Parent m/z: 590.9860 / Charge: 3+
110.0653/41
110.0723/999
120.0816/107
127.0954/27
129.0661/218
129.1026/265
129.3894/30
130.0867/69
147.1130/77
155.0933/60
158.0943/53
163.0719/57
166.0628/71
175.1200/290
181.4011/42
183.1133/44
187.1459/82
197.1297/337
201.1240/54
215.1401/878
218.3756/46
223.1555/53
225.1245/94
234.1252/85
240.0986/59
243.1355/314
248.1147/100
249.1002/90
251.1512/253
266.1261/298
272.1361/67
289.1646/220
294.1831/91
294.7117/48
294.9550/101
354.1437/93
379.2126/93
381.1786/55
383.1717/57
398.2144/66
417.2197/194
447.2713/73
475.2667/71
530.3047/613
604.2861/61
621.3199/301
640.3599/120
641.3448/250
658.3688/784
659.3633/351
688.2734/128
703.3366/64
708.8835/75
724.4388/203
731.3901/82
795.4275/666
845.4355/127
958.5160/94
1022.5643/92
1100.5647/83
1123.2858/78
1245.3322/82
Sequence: EILHQQNIHQLQNR
Probability correct: 99%
Elemental formula: C75H123N27O23 | Mass error: +4.3 ppm | Species: Homo sapiens | Observed mass: 1769.936 Da
Assigned peaks:
110.0723,imm(H)
158.0943,y1-NH3
175.1200,y1
215.1401,a2
223.1555,int(LH-CO)
225.1245,b2-H2O
243.1355,b2
251.1512,int(LH)
266.1261,int(HQ)
272.1361,y2-NH3
289.1646,y2
379.2126,int(LHQ)
398.2144,y6^2+
417.2197,y3
475.2667,b4-H2O
530.3047,y4
621.3199,b10^2+
641.3448,y5-NH3
658.3688,y5
731.3901,b6-H2O
795.4275,y6
845.4355,b7-H2O
958.5160,b8-H2O
1022.5643,y8

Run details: Source organism: Homo sapiens. Fragmentation method: HCD.